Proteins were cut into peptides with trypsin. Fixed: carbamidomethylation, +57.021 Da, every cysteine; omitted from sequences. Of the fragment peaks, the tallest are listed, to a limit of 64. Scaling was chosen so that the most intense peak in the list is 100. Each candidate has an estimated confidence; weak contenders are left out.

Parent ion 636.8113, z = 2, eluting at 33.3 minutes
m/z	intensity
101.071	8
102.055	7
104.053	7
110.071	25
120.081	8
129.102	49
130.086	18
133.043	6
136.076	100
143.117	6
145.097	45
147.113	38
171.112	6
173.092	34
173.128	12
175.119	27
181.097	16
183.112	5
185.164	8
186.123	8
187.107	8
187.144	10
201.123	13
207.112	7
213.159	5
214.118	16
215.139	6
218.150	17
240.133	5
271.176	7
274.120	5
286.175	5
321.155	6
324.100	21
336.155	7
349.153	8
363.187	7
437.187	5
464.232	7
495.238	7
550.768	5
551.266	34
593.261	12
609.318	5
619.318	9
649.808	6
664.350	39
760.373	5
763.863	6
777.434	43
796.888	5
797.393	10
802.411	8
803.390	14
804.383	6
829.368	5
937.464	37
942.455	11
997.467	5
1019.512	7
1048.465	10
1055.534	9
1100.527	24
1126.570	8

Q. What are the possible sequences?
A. TAYCIISTSEK - 99%

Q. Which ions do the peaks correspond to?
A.
136.076,immonium Y
129.102,y1-H2O
145.097,a2
777.434,y7
664.350,y6
147.113,y1
937.464,y8
173.092,b2
551.266,y5
1100.527,y9
324.100,internal-YC
130.086,y1-NH3
201.123,internal-IS
173.128,internal-IS-CO
336.155,b3
102.055,immonium E
363.187,y3
464.232,y4
133.043,immonium C(cam)
997.467,b9
274.120,internal-CI
437.187,internal-YCI
183.112,internal-IS-H2O
550.768,y9 2+

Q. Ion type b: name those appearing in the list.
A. b2, b3 and b9.